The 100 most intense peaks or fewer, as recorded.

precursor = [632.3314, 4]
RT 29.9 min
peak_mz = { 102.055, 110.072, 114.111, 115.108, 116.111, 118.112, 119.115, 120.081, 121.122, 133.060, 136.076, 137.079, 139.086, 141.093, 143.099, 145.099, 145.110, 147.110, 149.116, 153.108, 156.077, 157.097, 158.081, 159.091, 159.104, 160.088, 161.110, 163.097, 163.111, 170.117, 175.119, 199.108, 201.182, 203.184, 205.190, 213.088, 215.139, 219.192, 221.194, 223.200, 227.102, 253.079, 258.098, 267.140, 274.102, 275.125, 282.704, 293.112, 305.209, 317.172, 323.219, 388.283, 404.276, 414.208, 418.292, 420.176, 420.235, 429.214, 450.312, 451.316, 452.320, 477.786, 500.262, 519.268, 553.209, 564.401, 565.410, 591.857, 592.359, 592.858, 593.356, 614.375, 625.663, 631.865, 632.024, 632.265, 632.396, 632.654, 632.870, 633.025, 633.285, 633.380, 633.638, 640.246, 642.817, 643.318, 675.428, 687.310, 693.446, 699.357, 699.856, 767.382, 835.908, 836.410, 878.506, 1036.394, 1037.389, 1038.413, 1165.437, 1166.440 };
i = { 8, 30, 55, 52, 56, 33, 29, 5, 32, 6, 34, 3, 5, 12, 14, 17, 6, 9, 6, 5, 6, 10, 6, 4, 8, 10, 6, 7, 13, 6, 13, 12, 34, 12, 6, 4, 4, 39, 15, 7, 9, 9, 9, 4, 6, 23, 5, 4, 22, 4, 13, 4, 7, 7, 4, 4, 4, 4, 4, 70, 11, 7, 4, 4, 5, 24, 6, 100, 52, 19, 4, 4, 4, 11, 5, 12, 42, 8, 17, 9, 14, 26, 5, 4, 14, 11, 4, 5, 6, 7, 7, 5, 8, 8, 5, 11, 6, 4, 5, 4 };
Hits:
1) HHYDSPDK(+304.21)LTGDYELK(+304.21), probability 0.99
Chemical formula: C99[13C]14H172N28[15N]2O35 | Monoisotopic mass: 2525.3012 Da | Protein: 8-lipoxygenase (C7M84_000463, A0A423TWI3) | Organism: Penaeus vannamei | Measured neutral mass: 2525.296 Da
Ions assigned: 451.316 y1; 116.111 tag reporter; 114.111 tag reporter; 115.108 tag reporter; 136.076 imm(Y); 118.112 tag reporter; 121.122 tag reporter; 110.072 imm(H); 119.115 tag reporter; 564.401 y2; 275.125 b2; 642.817 b8²⁺; 643.318 b8²⁺ 13C; 452.320 y1 13C; 102.055 imm(E); 835.908 b12²⁺; 836.410 b12²⁺ 13C; 699.856 b9²⁺ 13C; 699.357 b9²⁺; 274.102 TGD internal; 693.446 y3; 282.704 y2²⁺; 553.209 b4; 420.176 b3-H2O; 640.246 b5; 500.262 b10³⁺; 519.268 b11³⁺; 675.428 y3-H2O; 137.079 imm(Y) 13C

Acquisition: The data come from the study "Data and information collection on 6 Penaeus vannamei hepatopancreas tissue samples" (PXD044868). Sample: Penaeus vannamei. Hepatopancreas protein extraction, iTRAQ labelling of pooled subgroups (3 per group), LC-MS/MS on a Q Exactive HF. Sample details: material: hepatopancreas; treatment: white spot syndrome virus infection; time: 12 h post infection. The protein sample was treated with trypsin for digestion. Recorded on Q Exactive HF.